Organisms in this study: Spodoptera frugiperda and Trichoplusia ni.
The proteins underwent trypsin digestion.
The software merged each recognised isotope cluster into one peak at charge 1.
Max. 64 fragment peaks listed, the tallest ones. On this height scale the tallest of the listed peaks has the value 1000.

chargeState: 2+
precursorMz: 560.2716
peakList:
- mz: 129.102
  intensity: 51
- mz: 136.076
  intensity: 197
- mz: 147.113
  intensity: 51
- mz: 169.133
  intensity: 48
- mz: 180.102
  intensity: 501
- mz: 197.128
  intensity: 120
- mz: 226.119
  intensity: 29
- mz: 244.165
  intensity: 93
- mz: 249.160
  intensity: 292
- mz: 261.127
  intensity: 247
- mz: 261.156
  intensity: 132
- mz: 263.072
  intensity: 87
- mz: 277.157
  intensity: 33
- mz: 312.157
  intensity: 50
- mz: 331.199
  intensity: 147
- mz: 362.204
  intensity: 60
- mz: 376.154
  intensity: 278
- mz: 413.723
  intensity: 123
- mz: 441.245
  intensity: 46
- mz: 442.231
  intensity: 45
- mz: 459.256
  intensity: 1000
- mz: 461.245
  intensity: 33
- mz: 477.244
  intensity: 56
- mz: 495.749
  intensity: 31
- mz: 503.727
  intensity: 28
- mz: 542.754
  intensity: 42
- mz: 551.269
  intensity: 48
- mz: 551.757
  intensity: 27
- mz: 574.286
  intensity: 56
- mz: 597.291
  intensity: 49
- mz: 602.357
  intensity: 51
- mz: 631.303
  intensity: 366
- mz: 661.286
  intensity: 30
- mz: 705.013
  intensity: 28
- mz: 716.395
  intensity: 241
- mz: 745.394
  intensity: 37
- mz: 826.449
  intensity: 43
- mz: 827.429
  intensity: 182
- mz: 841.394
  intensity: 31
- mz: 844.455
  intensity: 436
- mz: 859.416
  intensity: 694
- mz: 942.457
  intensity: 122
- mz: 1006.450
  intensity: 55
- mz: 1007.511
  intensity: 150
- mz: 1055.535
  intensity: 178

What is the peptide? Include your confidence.
LM(ox)DLGDPTNK [confident, 99%]

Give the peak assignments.
147.113 = y1, 261.156 = y2, 362.204 = y3, 459.256 = y4, 574.286 = y5, 631.303 = y6, 859.416 = y8, 1006.450 = y9, 503.727 = y9(2+), 261.127 = b2, 376.154 = b3, 661.286 = b6, 129.102 = y1-H2O, 441.245 = y4-H2O, 442.231 = y4-NH3, 942.457 = y9-CH4SO, 197.128 = b2-CH4SO, 312.157 = b3-CH4SO, 597.291 = b6-CH4SO, 551.269 = precursor-H2O(2+), 551.757 = precursor-NH3(2+), 263.072 = M(ox)D internal

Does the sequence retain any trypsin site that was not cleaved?
No.

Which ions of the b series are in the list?
b2, b3 and b6.

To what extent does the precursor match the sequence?
Calc. m/z 560.2712, error +0.8 ppm.

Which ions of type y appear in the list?
y1, y2, y3, y4, y5, y6, y8 and y9.